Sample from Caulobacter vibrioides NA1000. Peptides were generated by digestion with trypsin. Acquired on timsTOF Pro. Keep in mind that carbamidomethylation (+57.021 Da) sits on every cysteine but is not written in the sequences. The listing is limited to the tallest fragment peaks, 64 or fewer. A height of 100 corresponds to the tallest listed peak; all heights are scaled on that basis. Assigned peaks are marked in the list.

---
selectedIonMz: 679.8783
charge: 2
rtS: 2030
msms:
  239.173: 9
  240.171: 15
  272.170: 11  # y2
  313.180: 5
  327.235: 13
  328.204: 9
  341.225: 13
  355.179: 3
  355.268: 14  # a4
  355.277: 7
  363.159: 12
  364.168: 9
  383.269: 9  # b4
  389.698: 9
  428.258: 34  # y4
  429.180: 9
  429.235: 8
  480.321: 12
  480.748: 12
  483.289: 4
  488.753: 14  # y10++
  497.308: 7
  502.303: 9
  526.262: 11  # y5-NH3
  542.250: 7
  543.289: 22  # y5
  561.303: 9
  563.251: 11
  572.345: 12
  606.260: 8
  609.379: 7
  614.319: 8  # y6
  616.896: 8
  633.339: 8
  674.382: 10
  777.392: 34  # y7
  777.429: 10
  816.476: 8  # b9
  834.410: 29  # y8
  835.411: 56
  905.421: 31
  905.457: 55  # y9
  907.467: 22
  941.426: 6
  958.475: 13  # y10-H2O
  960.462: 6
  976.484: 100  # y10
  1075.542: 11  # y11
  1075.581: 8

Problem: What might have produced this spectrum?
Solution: VAIVAAGYADGVPR
Conf.: confident, 99%

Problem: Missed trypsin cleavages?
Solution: No, none.

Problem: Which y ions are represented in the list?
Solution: y2, y4, y5, y6, y7, y8, y9, y10 and y11.

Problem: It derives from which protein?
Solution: Alanine racemase (alr, Q9A7Q9), residues 269 to 282.

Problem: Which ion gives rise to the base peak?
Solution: m/z 976.484 is labelled y10, which refers to the last 10 residues (AAGYADGVPR), charge 1+.